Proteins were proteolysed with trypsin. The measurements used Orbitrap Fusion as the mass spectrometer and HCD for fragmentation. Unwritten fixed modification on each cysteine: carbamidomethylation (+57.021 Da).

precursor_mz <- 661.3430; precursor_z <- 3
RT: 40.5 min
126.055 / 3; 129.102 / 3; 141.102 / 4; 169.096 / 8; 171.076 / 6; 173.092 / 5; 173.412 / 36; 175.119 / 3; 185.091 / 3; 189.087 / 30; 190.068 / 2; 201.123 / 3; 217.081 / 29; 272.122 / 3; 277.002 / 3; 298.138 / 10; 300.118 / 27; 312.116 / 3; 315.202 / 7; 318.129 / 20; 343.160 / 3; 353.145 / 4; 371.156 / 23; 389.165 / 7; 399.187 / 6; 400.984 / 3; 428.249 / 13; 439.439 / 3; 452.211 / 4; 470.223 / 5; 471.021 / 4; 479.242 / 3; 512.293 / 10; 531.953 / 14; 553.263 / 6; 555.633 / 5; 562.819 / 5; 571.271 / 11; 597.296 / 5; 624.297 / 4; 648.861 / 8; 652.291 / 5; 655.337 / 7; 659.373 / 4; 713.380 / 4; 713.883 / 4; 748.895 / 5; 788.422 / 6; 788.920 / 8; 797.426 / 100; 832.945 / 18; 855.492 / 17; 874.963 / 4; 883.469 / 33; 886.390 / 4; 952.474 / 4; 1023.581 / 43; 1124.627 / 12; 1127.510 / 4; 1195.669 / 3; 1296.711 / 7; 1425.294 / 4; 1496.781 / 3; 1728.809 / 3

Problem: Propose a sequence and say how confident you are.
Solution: SETAPAETATPAPVEKSPAK - 0.99

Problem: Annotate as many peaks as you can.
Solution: y_1-H2O+ (129.102), internal AP-CO (141.102), internal AP (169.096), internal TA (173.092), internal SP (185.091), a_2+ (189.087), y_2-NH3+ (201.123), b_2+ (217.081), internal PAE (298.138), b_3-H2O+ (300.118), y_3+ (315.202), b_3+ (318.129), b_4-H2O+ (371.156), b_4+ (389.165), internal ETAP (399.187), y_8++ (428.249), internal PAETA (470.223), y_10++ (512.293), y_17+++ (555.633), y_11++ (562.819), internal PAETAT (571.271), y_13++ (648.861), p-H2O+++ (655.337), y_6+ (659.373), y_14++ (713.380), y_14++ isotope (713.883), y_15++ (748.895), y_16-H2O++ (788.422), y_16-NH3++ (788.920), y_16++ (797.426), y_17++ (832.945), y_8+ (855.492), y_18-NH3++ (874.963), y_18++ (883.469), y_10+ (1023.581), y_11+ (1124.627), b_12+ (1127.510), y_12+ (1195.669), y_13+ (1296.711), y_15+ (1496.781)